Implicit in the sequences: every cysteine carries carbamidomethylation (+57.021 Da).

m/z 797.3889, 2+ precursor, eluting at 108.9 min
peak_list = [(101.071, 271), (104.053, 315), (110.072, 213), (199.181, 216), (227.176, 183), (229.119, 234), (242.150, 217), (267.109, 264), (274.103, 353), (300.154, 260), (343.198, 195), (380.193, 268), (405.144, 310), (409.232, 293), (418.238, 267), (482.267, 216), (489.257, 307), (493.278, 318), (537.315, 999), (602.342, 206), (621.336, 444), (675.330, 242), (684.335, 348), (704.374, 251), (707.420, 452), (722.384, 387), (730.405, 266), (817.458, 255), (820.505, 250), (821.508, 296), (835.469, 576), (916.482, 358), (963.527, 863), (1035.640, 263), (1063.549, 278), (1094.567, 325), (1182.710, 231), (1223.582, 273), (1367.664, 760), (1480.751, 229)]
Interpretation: LDAACFWQIWQR
Confidence: very high, 99%
Other possibilities: none close
Mods: only the fixed ones; Elemental formula: C74H104N20O18S; Bonds covered: 8 of 11; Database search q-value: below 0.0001; Protein: Secretagogin (Scgn, Q91WD9); Location: 12-23; Protein's organism: Mus musculus; Neutral mass: 1592.763 Da; Stretches of unproven order: L1-D2, W10-R12
Ions assigned: 489.257: y_3, 602.342: y_4, 730.405: y_5, 916.482: y_6, 1063.549: y_7, 1223.582: y_8, 229.119: b_2, 300.154: b_3, 101.071: Imm-Q

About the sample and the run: Sample origin: Mus musculus. Experimental condition: genotype: wild type; health: healthy. The protease used was trypsin. Acquired on Q Exactive HF-X with HCD.